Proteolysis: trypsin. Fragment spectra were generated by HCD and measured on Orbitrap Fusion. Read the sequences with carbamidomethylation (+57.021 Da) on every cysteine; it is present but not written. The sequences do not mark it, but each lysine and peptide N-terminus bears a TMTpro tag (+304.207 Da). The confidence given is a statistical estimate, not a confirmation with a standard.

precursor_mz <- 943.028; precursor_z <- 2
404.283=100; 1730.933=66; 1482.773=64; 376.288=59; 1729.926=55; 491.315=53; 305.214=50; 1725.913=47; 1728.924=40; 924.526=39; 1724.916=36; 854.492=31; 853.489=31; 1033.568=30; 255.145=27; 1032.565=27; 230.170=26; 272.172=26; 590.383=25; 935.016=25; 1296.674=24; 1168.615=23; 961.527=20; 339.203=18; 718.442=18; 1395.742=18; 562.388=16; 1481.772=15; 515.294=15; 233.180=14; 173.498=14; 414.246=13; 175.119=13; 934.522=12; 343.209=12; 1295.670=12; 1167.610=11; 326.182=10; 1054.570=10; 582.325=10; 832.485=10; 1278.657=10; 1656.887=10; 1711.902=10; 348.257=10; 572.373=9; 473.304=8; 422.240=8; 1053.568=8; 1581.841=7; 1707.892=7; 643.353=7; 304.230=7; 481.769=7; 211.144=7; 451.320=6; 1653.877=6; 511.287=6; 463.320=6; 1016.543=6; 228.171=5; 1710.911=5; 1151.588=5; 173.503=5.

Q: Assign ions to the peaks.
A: 175.119 = y_1 | 272.172 = y_2 | 343.209 = y_3 | 414.246 = y_4 | 515.294 = y_5 | 643.353 = y_6 | 853.489 = y_8 | 924.526 = y_9 | 1053.568 = y_10 | 1167.610 = y_11 | 1295.670 = y_12 | 1481.772 = y_14 | 404.283 = b_1 | 491.315 = b_2 | 590.383 = b_3 | 718.442 = b_4 | 832.485 = b_5 | 961.527 = b_6 | 1032.565 = b_7 | 255.145 = y_2-17 | 326.182 = y_3-17 | 473.304 = b_2-18 | 572.373 = b_3-18 | 376.288 = a_1 | 463.320 = a_2 | 562.388 = a_3 | 934.522 = precursor-17^2 | 211.144 = internal PL | 339.203 = internal PLQ | 511.287 = internal PLQTA | 582.325 = internal PLQTAA | 305.214 = tag ion | 854.492 = y_8 iso1 | 935.016 = precursor-17^2 iso1 | 1033.568 = b_7 iso1 | 1054.570 = y_10 iso1

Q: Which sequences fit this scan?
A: VSVQNEAPLQTAAPR
Match probability: 0.99

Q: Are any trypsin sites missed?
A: No missed cleavages.